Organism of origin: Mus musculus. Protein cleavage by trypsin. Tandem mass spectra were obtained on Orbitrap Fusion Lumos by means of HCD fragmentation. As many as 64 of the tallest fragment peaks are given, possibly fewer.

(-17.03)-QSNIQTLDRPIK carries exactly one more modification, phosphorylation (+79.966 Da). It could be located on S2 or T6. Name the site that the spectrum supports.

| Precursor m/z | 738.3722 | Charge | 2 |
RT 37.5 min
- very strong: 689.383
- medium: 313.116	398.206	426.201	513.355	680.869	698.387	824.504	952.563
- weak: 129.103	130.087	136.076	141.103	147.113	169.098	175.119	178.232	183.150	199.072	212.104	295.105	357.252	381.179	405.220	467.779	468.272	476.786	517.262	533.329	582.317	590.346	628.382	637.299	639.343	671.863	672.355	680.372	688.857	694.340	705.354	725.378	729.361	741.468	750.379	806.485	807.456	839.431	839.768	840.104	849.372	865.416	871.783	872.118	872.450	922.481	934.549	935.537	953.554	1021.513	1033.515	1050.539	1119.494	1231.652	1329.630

The modified site is T6, giving (-17.03)-QSNIQT(+79.97)LDRPIK. b3 at 313.116, b4 at 426.201 and y7 at 922.481 can be explained by T6 but not by S2.

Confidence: 99%
Ions assigned:
  147.113 y1
  357.252 y3
  513.355 y4
  628.382 y5
  741.468 y6
  922.481 y7
  1050.539 y8
  582.317 y9++
  639.343 y10++
  199.072 b2
  313.116 b3
  426.201 b4
  1119.494 b9
  1329.630 b11
  129.103 y1-H2O
  130.087 y1-NH3
  824.504 y7-H3PO4
  952.563 y8-H3PO4
  1033.515 y8-NH3
  476.786 y8-H3PO4++
  517.262 y8-NH3++
  533.329 y9-H3PO4++
  590.346 y10-H3PO4++
  295.105 b3-H2O
  637.299 b6-H3PO4
  750.379 b7-H3PO4
  865.416 b8-H3PO4
  1021.513 b9-H3PO4
  1231.652 b11-H3PO4
  398.206 a4
  689.383 parent-H3PO4++
  729.361 parent-H2O++